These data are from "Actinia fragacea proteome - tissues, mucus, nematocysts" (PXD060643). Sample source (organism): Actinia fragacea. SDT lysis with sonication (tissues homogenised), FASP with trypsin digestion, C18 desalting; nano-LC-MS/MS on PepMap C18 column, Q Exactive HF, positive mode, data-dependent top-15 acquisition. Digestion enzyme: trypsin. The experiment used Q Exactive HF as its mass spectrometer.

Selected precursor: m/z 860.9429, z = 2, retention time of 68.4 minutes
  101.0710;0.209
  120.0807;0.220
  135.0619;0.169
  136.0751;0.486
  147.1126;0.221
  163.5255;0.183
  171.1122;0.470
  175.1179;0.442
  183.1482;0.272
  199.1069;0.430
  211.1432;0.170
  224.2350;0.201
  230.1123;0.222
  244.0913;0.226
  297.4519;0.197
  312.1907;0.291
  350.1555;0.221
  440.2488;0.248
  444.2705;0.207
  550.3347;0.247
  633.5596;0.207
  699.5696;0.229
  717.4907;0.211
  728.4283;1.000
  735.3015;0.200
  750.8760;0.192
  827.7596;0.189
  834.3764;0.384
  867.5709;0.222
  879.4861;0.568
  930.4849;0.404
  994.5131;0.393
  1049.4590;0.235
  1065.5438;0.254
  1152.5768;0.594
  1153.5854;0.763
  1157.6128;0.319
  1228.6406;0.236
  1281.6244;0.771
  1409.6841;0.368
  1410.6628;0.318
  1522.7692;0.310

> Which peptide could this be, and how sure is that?
TPLQESADSIEYVLR
Conf.: 0.99

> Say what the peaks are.
y11+ 1281.62; y10+ isotope 1153.59; y10+ 1152.58; y7+ 879.49; immonium Y 136.08; a2+ 171.11; y1+ 175.12; b2+ 199.11; y8+ 994.51; y12+ 1409.68; y13+ 1522.77; b3+ 312.19; int(PL-CO) 183.15; y9+ 1065.54; b4+ 440.25; y4+ 550.33; immonium Q 101.07; int(PL) 211.14